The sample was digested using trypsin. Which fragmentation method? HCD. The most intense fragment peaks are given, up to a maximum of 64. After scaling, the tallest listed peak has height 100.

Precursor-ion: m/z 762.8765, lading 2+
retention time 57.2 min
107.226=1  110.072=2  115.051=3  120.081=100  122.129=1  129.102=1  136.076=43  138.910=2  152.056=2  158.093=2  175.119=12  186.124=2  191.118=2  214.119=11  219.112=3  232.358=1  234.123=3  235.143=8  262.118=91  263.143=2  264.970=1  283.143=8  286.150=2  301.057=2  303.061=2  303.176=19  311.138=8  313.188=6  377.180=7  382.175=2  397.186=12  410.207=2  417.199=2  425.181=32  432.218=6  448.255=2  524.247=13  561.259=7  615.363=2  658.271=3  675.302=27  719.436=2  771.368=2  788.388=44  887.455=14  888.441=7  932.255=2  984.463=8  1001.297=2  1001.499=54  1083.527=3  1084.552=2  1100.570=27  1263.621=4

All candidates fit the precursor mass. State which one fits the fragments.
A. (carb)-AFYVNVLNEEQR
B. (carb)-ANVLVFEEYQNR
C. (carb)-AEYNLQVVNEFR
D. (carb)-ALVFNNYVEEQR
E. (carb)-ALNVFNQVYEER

Candidate A, (carb)-AFYVNVLNEEQR.

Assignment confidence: secure
Peak labels: [(175.119, "y1"), (303.176, "y2"), (432.218, "y3"), (561.259, "y4"), (675.302, "y5"), (788.388, "y6"), (887.455, "y7"), (1001.499, "y8"), (1100.570, "y9"), (1263.621, "y10"), (115.051, "b1"), (262.118, "b2"), (425.181, "b3"), (524.247, "b4"), (158.093, "y1-17"), (286.150, "y2-17"), (658.271, "y5-17"), (771.368, "y6-17"), (984.463, "y8-17"), (1083.527, "y9-17"), (234.123, "a2"), (397.186, "a3"), (186.124, "internal-VN-28"), (214.119, "internal-VN"), (283.143, "internal-FY-28"), (311.138, "internal-FY"), (313.188, "internal-VNV"), (377.180, "internal-YVN"), (410.207, "internal-FYV"), (120.081, "imm(F)"), (136.076, "imm(Y)")]